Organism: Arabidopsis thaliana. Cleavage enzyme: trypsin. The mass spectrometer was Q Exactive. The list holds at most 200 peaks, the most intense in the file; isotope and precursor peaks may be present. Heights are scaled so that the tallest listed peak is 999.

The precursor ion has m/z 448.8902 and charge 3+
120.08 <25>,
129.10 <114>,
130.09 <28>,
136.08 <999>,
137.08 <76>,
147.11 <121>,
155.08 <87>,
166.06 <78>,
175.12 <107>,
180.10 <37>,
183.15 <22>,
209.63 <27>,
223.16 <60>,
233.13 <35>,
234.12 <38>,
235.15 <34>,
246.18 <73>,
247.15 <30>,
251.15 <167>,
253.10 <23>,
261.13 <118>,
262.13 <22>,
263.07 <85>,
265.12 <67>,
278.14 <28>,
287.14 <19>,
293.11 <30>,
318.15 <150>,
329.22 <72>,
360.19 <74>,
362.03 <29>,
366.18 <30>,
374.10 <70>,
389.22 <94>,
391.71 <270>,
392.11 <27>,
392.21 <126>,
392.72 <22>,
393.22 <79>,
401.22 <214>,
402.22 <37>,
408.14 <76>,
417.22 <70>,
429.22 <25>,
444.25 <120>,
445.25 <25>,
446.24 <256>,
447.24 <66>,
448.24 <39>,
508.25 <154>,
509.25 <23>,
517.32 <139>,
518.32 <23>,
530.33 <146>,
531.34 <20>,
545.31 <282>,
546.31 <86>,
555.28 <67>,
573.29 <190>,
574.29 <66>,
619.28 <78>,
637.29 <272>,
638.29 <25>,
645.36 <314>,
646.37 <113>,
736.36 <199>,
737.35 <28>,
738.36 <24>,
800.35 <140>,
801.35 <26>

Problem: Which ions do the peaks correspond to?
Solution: 136.08 Y immonium | 545.31 b5 | 637.29 y5 | 446.24 b4 | 736.36 y6-CH4SO | 573.29 y5-CH4SO | 508.25 y4 | 318.15 internal GPY | 800.35 y6 | 517.32 a5 | 147.11 y1 | 444.25 y4-CH4SO | 261.13 internal PY | 129.10 y1-H2O | 155.08 internal GP | 546.31 b5 13C | 263.07 internal DM[Oxidation] | 619.28 y5-H2O | 408.14 internal YED | 137.08 Y immonium 13C | 360.19 internal PYV | 246.18 y2 | 329.22 y3-CH4SO | 417.22 internal GPYV | 374.10 internal EDM[Oxidation]-H2O | 265.12 internal YE-CO | 447.24 b4 13C | 574.29 y5-CH4SO 13C | 233.13 internal PY-CO | 293.11 internal YE | 737.35 y6-CH4SO 13C | 130.09 y1-NH3 | 392.11 internal EDM[Oxidation] | 801.35 y6 13C | 638.29 y5 13C | 429.22 b4-NH3 | 738.36 y6-CH4SO 13C2 | 509.25 y4 13C

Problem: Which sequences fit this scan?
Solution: KGPYVYEDM[Oxidation]VK
Probability: 99%

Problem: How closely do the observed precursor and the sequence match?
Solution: Compared with the calculated m/z (448.8883), the error amounts to +4.2 ppm.

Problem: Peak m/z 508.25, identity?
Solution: It is y4 at m/z 508.25: the last 4 residues (DMVK), charge 1+.